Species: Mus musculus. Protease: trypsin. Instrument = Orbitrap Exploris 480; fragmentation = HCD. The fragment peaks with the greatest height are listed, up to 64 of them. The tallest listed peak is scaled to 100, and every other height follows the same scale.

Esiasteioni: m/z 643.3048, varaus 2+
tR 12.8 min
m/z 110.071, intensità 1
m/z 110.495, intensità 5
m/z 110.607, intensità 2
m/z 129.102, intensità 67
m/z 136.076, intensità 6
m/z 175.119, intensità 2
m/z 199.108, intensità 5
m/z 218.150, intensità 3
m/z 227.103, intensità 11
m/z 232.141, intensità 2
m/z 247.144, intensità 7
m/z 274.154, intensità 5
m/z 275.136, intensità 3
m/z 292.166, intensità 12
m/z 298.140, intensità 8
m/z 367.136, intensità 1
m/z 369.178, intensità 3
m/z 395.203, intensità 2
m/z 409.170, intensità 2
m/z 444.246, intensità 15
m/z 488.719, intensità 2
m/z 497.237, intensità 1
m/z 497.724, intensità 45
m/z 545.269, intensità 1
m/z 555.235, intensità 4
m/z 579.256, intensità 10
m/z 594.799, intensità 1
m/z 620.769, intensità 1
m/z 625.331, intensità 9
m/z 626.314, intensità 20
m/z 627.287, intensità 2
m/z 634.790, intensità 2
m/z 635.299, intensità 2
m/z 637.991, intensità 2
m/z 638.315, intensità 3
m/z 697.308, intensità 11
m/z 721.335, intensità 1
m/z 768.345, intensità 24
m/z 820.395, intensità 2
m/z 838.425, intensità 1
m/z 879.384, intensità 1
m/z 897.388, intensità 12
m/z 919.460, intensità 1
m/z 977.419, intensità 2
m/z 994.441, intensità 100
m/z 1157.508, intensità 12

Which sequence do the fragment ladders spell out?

For precursor m/z 643.3048 and charge 2+: neutral mass 1284.595 Da.

y ions read from the C-terminal end; the starting point is water plus a proton (19.018):
y1 175.119: +156.101 = R
y2 232.141: +57.022 = G
y3 395.203: +163.062 = Y
y4 555.235: +160.032 = C(+57.02)
y6 697.308: +142.073 = perhaps A + A
y7 768.345: +71.037 = A
y8 897.388: +129.043 = E
y9 994.441: +97.053 = P
y10 1157.508: +163.067 = Y
From the end of the y ladder to the whole peptide (MH+): 128.09 = K

Result: KYPEA<gap 142.073>C[+57.0215]YGR, incomplete where a mass is shown.

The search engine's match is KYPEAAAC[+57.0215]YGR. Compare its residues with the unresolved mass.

Gap 142.073 -> AA (142.074)
Its calculated mass is 1284.592 Da, and the precursor gives 1284.595.

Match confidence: near certain, 99%
Peaks accounted for: immonium Y (136.076), y1+ (175.119), int. PE-CO (199.108), int. PE (227.103), y2+ (232.141), b2-H2O+ (274.154), b2-NH3+ (275.136), b2+ (292.166), int. PEA (298.140), int. PEAA (369.178), y3+ (395.203), y9-H2O++ (488.719), y9++ (497.724), y4+ (555.235), y10++ (579.256), prec-NH3++ (634.790), y6+ (697.308), y7+ (768.345), y8-H2O+ (879.384), y8+ (897.388), y9-NH3+ (977.419), y9+ (994.441), y10+ (1157.508)